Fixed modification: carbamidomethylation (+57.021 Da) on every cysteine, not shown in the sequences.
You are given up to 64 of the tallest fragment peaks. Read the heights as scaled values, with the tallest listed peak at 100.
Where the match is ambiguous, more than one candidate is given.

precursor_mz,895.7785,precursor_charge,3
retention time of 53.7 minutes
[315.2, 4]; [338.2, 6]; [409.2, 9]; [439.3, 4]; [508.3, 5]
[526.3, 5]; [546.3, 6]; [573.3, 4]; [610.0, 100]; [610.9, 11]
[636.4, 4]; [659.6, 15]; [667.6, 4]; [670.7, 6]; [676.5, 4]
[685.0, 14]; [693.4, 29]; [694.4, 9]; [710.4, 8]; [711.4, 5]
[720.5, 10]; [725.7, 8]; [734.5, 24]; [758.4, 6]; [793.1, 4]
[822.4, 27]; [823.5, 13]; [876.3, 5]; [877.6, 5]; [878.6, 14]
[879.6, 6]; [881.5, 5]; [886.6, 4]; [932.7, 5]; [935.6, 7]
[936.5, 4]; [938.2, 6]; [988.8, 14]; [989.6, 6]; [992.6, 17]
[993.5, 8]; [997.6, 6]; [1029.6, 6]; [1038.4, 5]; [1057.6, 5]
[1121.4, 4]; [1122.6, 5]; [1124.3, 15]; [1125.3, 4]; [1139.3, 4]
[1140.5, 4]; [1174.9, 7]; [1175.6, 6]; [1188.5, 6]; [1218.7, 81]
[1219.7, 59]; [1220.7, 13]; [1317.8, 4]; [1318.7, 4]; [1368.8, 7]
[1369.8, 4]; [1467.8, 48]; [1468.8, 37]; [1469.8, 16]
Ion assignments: y2 +YR (338.2), y3 +A (409.2), y4 +V (508.3), y5 +Q (636.4), y6 +G (693.4), y7 +E (822.4), y8 +I (935.6), y9 +G (992.6), y11 +PE (1218.7), y11^2 (610.0), y12 +V (1317.8), y12^2 (659.6), y17^2 (938.2), y18^2 +T (988.8), y21^2 +GDV (1124.3), b3 +YFQ (439.3), b6 +GDV (710.4), b12 (1368.8), b12^2 (685.0), b13 +V (1467.8), b13^2 (734.5), b17^2 (932.7), b21^2 (1139.3), b22^2 +A (1174.9), b13-H2O^2 (725.7), y6 isotope (694.4), y7 isotope (823.5), y8 isotope (936.5), y9 isotope (993.5), y11 isotope (1219.7), y12 isotope (1318.7), b12 isotope (1369.8), b13 isotope (1468.8)
Possible identities:
* YFQGDVTSNDKIVPEGIEGQVAYR, probability 99%
Formula: C119H181N31O40
Calculated mass: 2684.3082 Da
Precursor mass error: +2.0 ppm
Matched intensity: 76%
Bond coverage: 13 of 23
Protein: Inosine-5'-monophosphate dehydrogenase (guaB, U1EX47)
Residues: 415-438
Organism: Cutibacterium granulosum
Measured neutral mass: 2684.314 Da
Stretches of unproven order: Y1-Q3, G4-V6, S8-I12, P14-E15, Y23-R24

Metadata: Taxonomy: Cutibacterium granulosum DSM 20700. Protein digestion was performed with trypsin. The spectra come from Orbitrap Fusion Lumos, and fragmentation was by CID. Low-resolution MS/MS; allow 0.5 m/z on fragment masses.